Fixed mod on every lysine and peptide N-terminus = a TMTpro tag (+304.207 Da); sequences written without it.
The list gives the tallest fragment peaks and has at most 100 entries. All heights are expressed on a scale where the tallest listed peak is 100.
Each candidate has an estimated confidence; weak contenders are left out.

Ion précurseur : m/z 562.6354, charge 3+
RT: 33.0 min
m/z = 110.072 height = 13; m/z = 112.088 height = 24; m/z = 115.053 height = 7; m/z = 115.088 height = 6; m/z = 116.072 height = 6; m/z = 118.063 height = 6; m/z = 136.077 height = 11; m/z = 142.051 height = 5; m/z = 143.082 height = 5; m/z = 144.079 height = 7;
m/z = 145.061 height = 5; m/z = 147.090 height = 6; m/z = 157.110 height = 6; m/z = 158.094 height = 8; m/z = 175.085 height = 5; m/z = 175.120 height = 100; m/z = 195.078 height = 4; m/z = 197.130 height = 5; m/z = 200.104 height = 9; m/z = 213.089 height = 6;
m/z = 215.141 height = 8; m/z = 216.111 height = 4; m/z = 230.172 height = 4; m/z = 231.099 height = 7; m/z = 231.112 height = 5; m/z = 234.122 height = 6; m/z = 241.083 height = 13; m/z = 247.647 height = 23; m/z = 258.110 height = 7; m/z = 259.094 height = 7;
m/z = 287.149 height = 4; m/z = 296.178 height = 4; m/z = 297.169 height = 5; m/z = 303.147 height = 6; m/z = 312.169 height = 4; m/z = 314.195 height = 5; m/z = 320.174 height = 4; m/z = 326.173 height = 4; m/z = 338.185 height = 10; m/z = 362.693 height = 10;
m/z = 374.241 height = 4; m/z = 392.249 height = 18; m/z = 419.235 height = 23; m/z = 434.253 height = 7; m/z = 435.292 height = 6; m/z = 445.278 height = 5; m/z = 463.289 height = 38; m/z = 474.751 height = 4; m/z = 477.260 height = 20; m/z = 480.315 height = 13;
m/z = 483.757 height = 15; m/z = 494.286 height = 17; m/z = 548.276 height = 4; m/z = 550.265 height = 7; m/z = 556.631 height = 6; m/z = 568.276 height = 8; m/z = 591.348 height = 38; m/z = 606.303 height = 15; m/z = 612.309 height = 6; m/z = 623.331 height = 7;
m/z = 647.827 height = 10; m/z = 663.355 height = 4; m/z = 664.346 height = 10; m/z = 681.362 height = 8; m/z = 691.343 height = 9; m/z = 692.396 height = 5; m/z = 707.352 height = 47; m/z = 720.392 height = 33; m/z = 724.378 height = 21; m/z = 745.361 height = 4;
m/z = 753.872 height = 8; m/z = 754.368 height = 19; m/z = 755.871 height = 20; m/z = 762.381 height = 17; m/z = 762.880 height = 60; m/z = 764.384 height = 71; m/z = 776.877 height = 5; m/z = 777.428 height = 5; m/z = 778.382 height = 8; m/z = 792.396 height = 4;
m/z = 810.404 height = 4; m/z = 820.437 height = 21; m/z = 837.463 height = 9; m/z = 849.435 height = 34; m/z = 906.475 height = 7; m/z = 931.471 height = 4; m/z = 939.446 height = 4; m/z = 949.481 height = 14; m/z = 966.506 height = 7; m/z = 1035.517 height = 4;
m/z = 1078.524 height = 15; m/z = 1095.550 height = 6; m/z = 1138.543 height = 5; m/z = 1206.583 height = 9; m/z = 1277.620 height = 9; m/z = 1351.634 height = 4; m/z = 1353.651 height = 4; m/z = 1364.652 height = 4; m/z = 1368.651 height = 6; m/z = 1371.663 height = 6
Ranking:
- SAQEEITEYRR	0.99
Modifications: only the fixed ones
Monoisotopic mass: 1684.8705 Da
Mass error: +8.2 ppm
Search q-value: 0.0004
Species: Mus musculus
Neutral mass: 1684.884 Da
Order not shown by the fragments: Y9-R10
Matched peaks: y1 175.120, y3 494.286, y3(2+) 247.647, y4 623.331, y4(2+) 312.169, y5 724.378, y5(2+) 362.693, y6 837.463, y6(2+) 419.235, y7 966.506, y7(2+) 483.757, y8 1095.550, y8(2+) 548.276, y9(2+) 612.309, y10(2+) 647.827, b1 392.249, b2 463.289, b3 591.348, b4 720.392, b5 849.435, y1-18 157.110, y1-17 158.094, y2-17 314.195, y3-17 477.260, y4-17 606.303, y5-17 707.352, y6-17 820.437, y7-17 949.481, y7-18(2+) 474.751, y8-17 1078.524, y9-17 1206.583, y10-17 1277.620, b2-18 445.278, a2 435.292, a4 692.396, precursor-18(3+) 556.631, IT-18 internal 197.130, AQ internal 200.104, TE-18 internal 213.089, IT internal 215.141, TE internal 231.099, EE-18 internal 241.083, QE internal 258.110, EE internal 259.094, YR internal 320.174, TEYR internal 550.265, immonium R-17 112.088, immonium Y 136.077

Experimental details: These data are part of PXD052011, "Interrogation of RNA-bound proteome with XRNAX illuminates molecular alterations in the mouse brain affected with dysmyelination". Sample: Mus musculus. Conditions of this sample: material: whole brain. The enzyme used for digestion was trypsin. The fragmentation method was HCD, and the measurements were made on Q Exactive HF-X.